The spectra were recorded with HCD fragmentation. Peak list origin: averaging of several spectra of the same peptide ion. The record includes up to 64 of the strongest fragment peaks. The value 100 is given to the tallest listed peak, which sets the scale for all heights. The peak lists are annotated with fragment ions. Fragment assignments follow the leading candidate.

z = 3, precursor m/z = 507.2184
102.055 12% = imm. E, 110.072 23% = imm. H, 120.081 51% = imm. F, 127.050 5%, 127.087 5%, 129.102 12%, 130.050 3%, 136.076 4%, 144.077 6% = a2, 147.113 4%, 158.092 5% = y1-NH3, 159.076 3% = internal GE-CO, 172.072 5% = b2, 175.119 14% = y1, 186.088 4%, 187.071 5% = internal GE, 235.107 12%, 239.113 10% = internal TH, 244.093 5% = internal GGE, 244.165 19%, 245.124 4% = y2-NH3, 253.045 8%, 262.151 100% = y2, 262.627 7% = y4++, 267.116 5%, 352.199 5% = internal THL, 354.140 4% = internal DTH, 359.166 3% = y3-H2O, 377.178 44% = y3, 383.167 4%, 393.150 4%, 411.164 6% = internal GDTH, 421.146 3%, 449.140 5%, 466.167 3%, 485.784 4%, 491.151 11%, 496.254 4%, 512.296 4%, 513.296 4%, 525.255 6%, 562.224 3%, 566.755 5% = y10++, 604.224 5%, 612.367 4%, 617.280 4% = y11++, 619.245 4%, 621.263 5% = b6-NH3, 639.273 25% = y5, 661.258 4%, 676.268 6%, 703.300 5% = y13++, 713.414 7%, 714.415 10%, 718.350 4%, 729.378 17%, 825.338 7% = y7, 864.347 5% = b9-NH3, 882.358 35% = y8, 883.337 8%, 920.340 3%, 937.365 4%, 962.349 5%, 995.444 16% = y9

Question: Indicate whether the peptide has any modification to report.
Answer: No modification to report.

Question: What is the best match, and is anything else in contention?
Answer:
  NGDTHLGGEDFDSR	0.99

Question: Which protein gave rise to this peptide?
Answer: Chaperone protein DnaK (dnaK, P0A6Y8), residues 222 to 235.

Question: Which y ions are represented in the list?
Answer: y1, y2, y3, y4, y5, y7, y8, y9, y10, y11 and y13.

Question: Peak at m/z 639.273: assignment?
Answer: The ion observed at m/z 639.273 is y5. It represents the last 5 residues (DFDSR), charge 1+.